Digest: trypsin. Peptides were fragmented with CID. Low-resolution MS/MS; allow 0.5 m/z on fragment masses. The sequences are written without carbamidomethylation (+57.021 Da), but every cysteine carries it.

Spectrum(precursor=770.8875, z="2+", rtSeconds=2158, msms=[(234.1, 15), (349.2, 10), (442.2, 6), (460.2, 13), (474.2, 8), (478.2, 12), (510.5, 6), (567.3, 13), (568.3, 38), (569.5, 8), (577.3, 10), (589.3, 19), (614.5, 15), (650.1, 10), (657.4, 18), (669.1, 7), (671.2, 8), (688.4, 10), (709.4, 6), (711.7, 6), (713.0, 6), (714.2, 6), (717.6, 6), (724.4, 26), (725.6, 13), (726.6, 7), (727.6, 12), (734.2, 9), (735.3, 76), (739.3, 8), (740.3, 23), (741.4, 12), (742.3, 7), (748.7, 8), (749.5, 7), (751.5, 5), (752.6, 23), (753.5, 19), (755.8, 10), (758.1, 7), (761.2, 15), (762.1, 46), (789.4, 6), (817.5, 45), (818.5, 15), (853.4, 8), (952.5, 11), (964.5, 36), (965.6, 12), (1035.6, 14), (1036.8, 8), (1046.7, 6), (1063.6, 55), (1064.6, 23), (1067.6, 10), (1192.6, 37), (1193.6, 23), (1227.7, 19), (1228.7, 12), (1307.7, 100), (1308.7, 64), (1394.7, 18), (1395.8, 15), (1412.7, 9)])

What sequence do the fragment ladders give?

The precursor at m/z 770.8875, charge 2+, has a neutral mass of 1539.760 Da.

y ions read from the C-terminal end; the starting point is water plus a proton (19.018):
y2 234.1: +215.1 = a gap that fits K/Q + S, or N + T (order open)
y3 349.2: +115.1 = D
y4 478.2: +129.0 = E
y5 577.3: +99.1 = V
y6 724.4: +147.1 = F
y7 853.4: +129.0 = E
y8 952.5: +99.1 = V
y9 1067.6: +115.1 = D
Last y ion to whole peptide (MH+): 473.2 = a gap (residues unknown)

b ladder, read from the N-terminal end, beginning with a proton (1.007):
b? 589.3: +588.3 = a gap (residues unknown)
b? 688.4: +99.1 = V
b? 817.5: +129.1 = E
b? 964.5: +147.0 = F
b? 1063.6: +99.1 = V
b? 1192.6: +129.0 = E
b? 1307.7: +115.1 = D
b? 1394.7: +87.0 = S
Spacing between the final b ion and MH+ minus water: 128.1 = K/Q

Combined: (473.2 Da)DVEFVEDS(K/Q). These steps give only the mass of each gap.

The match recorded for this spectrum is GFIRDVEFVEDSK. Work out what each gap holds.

- GFIR: calculated 473.275, observed 473.2
Calculated mass 1539.757 Da; observed 1539.760 Da.

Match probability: 99%
Labelled peaks:
mz,ion
234.1,y2
349.2,y3
460.2,y4-18
478.2,y4
577.3,y5
589.3,b5
669.1,y11(2+)
671.2,b6-17
688.4,b6
724.4,y6
762.1,parent-18(2+)
789.4,a7
817.5,b7
818.5,b7 isotope
853.4,y7
952.5,y8
964.5,b8
965.6,b8 isotope
1035.6,a9
1046.7,b9-17
1063.6,b9
1064.6,b9 isotope
1067.6,y9
1192.6,b10
1193.6,b10 isotope
1307.7,b11
1308.7,b11 isotope
1394.7,b12
1395.8,b12 isotope